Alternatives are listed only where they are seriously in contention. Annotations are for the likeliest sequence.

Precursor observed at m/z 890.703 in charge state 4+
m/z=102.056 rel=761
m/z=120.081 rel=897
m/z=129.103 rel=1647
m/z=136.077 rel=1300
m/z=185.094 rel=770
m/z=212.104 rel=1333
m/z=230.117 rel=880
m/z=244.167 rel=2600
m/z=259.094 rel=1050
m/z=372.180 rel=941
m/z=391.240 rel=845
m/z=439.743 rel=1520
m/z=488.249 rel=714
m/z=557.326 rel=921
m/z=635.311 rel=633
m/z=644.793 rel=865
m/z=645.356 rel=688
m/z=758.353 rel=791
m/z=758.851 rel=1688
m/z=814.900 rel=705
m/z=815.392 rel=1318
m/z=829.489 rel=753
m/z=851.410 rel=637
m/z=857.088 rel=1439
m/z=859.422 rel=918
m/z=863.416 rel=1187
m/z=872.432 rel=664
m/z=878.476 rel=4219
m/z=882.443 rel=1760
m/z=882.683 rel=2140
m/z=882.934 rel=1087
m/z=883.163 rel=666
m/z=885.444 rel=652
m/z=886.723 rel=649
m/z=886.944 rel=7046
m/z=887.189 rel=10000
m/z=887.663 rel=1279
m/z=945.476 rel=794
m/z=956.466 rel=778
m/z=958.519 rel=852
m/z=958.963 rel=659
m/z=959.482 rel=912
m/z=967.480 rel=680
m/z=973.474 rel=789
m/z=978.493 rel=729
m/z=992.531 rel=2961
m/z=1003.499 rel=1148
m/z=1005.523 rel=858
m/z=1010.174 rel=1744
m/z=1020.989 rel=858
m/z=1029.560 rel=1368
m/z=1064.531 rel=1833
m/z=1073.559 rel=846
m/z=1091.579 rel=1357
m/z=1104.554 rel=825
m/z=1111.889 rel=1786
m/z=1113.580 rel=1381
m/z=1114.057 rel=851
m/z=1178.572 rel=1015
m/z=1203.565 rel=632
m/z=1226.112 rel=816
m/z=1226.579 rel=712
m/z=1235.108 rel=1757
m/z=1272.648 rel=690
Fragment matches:
- y2 +PK, 244.167
- y3 +F, 391.240
- y7, 878.476
- y7^2, 439.743
- y8 +N, 992.531
- y15^2, 882.934
- b2 +EE, 259.094
- b3 +I, 372.180
- b8, 978.493
- b9 +L, 1091.579
- b17^2, 1005.523
- b19^2 +TD, 1113.580
- b21^2 +EN, 1235.108
- y1-H2O, 129.103
- y8-NH3^2, 488.249
- b9-H2O, 1073.559
- b19-H2O^2, 1104.554
- b21-H2O^2, 1226.112
- b21-NH3^2, 1226.579
- a1, 102.056
- imm F, 120.081
- imm Y, 136.077
Possible peptides:
1. EEIYKPFALFEENKGLTTDENVNPNYIFPK | 90%
Elemental formula: C165H243N37O51 | Share of listed intensity explained: 34% | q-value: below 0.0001 | From protein: Adenylyl-sulfate reductase (DEACI_0465, A0A8S0XAH9) | Taxon: Acididesulfobacillus acetoxydans | Measured neutral mass: 3558.783 Da

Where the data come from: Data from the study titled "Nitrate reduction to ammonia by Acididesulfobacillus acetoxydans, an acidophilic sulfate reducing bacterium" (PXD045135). Sample: Acididesulfobacillus acetoxydans. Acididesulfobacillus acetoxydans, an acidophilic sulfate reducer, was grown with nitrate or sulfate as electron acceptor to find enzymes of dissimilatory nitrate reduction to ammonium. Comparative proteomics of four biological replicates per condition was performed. Sample conditions: strain: DSM 29876; material: cells; medium: anoxic basal medium with glycerol and yeast extract; time: mid-exponential phase; treatment: sulfate as electron acceptor (20 mM sulfate). The proteins underwent trypsin digestion. Fragmentation by HCD; spectra measured on Orbitrap Exploris 480.